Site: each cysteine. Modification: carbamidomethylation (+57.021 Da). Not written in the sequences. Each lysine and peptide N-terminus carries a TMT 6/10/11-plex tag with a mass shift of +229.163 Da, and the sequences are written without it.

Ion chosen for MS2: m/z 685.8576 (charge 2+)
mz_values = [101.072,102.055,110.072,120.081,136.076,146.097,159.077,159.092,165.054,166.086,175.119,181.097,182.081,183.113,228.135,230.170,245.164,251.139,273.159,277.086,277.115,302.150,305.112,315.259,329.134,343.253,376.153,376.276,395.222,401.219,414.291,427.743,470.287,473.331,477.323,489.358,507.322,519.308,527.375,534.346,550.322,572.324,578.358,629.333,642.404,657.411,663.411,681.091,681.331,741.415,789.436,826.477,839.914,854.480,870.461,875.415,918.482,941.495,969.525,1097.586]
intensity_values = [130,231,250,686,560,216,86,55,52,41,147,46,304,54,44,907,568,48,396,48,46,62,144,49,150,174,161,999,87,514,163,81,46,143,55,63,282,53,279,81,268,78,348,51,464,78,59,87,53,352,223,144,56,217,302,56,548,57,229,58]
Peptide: LALDM(+15.99)EISAY, 0.99
Modified residues: oxidation on M5
Elemental formula: C58[13C]4H100N11[15N]O20S
Mass error: +0.3 ppm
Share of listed intensity explained: 35%
Backbone bonds with an ion: 7 of 9
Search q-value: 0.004
Observed mass: 1369.701 Da
Termini: one end was not made by the enzyme
Stretches of unproven order: I7-A9
Fragment ions:
102.055 immonium E
136.076 immonium Y
182.081 y(1)
230.170 cleaved tag
315.259 a(1)
343.253 b(1)
376.153 int(LDM(+15.99))
414.291 b(2)
527.375 b(3)
642.404 b(4)
789.436 b(5)
854.480 b(6)-CH4SO
918.482 b(6)

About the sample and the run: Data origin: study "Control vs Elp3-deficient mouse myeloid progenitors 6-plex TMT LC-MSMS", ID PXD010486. The sample was taken from Mus musculus. Digested with trypsin. The experiment used Q Exactive as its mass spectrometer.